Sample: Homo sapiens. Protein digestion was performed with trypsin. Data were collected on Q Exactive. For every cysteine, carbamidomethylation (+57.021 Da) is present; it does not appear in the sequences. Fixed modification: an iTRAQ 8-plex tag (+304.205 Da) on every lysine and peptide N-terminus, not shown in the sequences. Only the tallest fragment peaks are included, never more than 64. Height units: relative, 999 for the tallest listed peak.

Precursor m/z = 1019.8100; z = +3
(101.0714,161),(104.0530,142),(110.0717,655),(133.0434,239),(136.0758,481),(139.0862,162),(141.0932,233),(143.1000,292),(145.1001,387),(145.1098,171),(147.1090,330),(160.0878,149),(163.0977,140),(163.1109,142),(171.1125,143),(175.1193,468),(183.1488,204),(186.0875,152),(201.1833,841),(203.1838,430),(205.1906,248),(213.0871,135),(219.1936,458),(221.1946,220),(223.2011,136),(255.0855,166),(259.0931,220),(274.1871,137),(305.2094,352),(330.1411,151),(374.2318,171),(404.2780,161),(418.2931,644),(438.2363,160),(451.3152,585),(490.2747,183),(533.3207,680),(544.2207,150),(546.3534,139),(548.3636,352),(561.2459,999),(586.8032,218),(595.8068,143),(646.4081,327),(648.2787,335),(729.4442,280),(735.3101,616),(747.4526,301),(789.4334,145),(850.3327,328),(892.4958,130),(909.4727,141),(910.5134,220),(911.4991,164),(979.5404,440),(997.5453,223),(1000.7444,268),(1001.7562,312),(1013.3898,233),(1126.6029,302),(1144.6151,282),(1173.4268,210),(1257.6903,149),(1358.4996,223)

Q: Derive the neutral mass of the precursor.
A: A neutral mass of 3056.408 Da follows from (m/z − 1.00728) × 3.

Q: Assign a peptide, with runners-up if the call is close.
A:
1) LDLTYSFLGSQGIGQCYDSSPCER - almost certain, 99%

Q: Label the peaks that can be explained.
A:
101.0714 Q immonium
133.0434 C(cam) immonium
136.0758 Y immonium
171.1125 int LG
175.1193 y1
186.0875 int QG
305.2094 cleaved tag
330.1411 int GSQG
418.2931 b1
533.3207 b2
544.2207 y4-NH3
561.2459 y4
646.4081 b3
648.2787 y5
729.4442 b4-H2O
735.3101 y6
747.4526 b4
850.3327 y7
892.4958 b5-H2O
910.5134 b5
979.5404 b6-H2O
997.5453 b6
1013.3898 y8
1126.6029 b7-H2O
1144.6151 b7
1173.4268 y9
1257.6903 b8
1358.4996 y11

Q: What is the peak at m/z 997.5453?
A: You are looking at b6 at m/z 997.5453, which corresponds to the first 6 residues (LDLTYS), charge 1+.

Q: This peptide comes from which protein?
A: Basement membrane-specific heparan sulfate proteoglycan core protein (HSPG2, P98160), residues 4087 to 4110.

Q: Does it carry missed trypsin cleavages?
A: None were missed.

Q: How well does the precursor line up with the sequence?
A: Taking 1019.8127 as the calculated m/z, the error equals -2.6 ppm.